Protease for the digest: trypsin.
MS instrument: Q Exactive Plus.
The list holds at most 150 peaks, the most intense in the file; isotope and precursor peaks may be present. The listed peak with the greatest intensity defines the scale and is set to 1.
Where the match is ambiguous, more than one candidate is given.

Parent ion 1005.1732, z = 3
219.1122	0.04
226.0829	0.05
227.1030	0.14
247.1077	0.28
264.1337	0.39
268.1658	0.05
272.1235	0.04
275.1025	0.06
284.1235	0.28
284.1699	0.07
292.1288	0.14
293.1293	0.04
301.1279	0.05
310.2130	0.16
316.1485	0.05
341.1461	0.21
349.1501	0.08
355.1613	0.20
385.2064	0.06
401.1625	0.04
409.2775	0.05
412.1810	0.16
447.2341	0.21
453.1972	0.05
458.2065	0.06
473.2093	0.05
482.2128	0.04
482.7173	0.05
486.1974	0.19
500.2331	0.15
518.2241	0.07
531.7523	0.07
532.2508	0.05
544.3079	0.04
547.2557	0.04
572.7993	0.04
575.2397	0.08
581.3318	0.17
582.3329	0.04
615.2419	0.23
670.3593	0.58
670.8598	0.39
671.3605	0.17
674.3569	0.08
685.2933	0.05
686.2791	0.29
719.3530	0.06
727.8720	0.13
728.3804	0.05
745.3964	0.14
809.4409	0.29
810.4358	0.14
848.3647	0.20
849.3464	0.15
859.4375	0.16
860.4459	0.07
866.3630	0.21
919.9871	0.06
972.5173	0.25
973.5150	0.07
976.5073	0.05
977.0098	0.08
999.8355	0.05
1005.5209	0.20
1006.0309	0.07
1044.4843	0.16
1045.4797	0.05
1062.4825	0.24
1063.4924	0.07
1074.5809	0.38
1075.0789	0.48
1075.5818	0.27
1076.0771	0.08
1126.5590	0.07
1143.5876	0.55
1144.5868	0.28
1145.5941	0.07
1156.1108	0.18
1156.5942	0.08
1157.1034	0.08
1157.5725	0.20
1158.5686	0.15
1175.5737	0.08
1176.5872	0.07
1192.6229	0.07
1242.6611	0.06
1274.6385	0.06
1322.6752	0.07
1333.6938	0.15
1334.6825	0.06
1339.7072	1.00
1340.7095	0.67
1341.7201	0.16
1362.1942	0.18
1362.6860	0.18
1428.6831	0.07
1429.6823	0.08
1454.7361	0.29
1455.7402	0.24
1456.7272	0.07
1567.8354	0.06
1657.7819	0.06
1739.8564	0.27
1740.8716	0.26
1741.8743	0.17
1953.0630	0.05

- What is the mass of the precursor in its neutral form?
  Neutral mass: 3012.498 Da; formula: (m/z − 1.00728) × 3.

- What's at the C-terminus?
  Lysine (K).

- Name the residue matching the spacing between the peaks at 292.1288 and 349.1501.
  The interval measures 57.0213 and matches glycine (G), residue mass 57.0215.

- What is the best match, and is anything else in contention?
  QYGPGEAYPVLVGDIDPVGNLNANIYHK
Assignment confidence: confident
Alternatives: none

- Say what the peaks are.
  y12+ 1339.7072; y12+ 13C 1340.7095; y12++ 670.3593; y10+ 1143.5876; y20++ 13C 1075.0789; y12++ 13C 670.8598; a2+ 264.1337; y20++ 1074.5809; b7-NH3+ 686.2791; y13+ 1454.7361; int(PGE) 284.1235; y10+ 13C 1144.5868; y16+ 1739.8564; y20++ 13C2 1075.5818; y16+ 13C 1740.8716; y8+ 972.5173; y13+ 13C 1455.7402; b10+ 1062.4825; b6-NH3+ 615.2419; int(GPGE) 341.1461; b8+ 866.3630; y3+ 447.2341; b8-H2O+ 848.3647; b11-H2O+ 1157.5725; int(PGEA) 355.1613; b5-NH3+ 486.1974; y21++ 1156.1108; int(PVLVGD) 581.3318; y12++ 13C2 671.3605; y16+ 13C2 1741.8743; y12+ 13C2 1341.7201; y7+ 859.4375; b10-H2O+ 1044.4843; int(PVL) 310.2130; b11-H2O+ 13C 1158.5686; b8-NH3+ 849.3464; y6+ 745.3964; b2+ 292.1288; y13++ 727.8720; y18++ 13C 977.0098; y5+ 674.3569; b3+ 349.1501; b11+ 1175.5737; y20++ 13C3 1076.0771; b14-NH3+ 1429.6823; y12-NH3+ 1322.6752; y2+ 284.1699; b10+ 13C 1063.4924; y10+ 13C2 1145.5941; b11+ 13C 1176.5872; int(PGEAY) 518.2241; b14-H2O+ 1428.6831; y7+ 13C 860.4459; y8+ 13C 973.5150; y10-NH3+ 1126.5590; y17++ 919.9871; b2-NH3+ 275.1025; int(LVGD) 385.2064; y14+ 1567.8354; y11+ 1242.6611; y13-NH3++ 719.3530; b16-NH3+ 1657.7819; b12+ 1274.6385; int(YH) 301.1279; b10-H2O+ 13C 1045.4797; y18++ 976.5073; y13++ 13C 728.3804; int(PVLV) 409.2775; b7-H2O+ 685.2933; int(PVLVGD) 13C 582.3329; int(GDID) 401.1625; int(VGD) 272.1235; b2+ 13C 293.1293

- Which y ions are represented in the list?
  y2, y3, y5, y6, y7, y8, y10, y11, y12, y13, y14, y16, y17, y18, y20 and y21.

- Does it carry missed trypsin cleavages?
  Missed cleavages: none.

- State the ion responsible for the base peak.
  The ion y12+ gives the peak at m/z 1339.7072; it corresponds to the last 12 residues (PVGNLNANIYHK), charge 1+.

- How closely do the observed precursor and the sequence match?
  The m/z should be 1005.1733 in theory, so the error is -0.1 ppm.